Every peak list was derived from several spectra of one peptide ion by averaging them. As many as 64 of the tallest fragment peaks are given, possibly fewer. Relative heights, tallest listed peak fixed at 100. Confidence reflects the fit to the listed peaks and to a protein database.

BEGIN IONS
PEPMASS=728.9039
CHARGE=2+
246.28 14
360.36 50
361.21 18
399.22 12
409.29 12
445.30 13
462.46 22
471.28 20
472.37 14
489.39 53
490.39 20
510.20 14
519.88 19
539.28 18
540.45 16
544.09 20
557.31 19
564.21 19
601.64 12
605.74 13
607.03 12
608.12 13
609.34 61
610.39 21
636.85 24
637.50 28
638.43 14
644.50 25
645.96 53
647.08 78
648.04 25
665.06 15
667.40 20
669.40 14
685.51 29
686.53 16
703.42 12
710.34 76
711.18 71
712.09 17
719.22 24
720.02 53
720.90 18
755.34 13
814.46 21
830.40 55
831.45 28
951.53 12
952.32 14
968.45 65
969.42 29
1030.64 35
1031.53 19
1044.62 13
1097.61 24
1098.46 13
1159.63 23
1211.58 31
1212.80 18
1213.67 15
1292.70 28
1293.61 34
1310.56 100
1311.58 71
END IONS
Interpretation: AIIESIQNVENVK [99%]
PTMs: none
Theoretical neutral mass: 1455.7933 Da
Matched intensity: 51%
Order not fixed by the main ion series: A1-I2, S5-I6, N8-V9
Ions assigned:
mz,ion
1310.56,b_12
1311.58,b_12 isotope
968.45,b_9
609.34,b_6-H2O
830.40,y_7
720.02,parent-H2O²⁺
489.39,y_4
360.36,y_3
1030.64,y_9
1211.58,b_11
969.42,b_9 isotope
831.45,y_7 isotope
1292.70,b_12-H2O
1097.61,b_10
636.85,y_11²⁺
1159.63,y_10
610.39,b_6-H2O isotope
490.39,y_4 isotope
471.28,y_4-H2O
1031.53,y_9 isotope
361.21,y_3 isotope
246.28,y_2
755.34,b_7
1098.46,b_10 isotope
951.53,b_9-NH3
399.22,a_4
409.29,b_4-H2O

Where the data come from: The sample under study is from Plasmodium falciparum. Fragmentation mode: CID. Expect fragment mass errors of up to 0.5 m/z.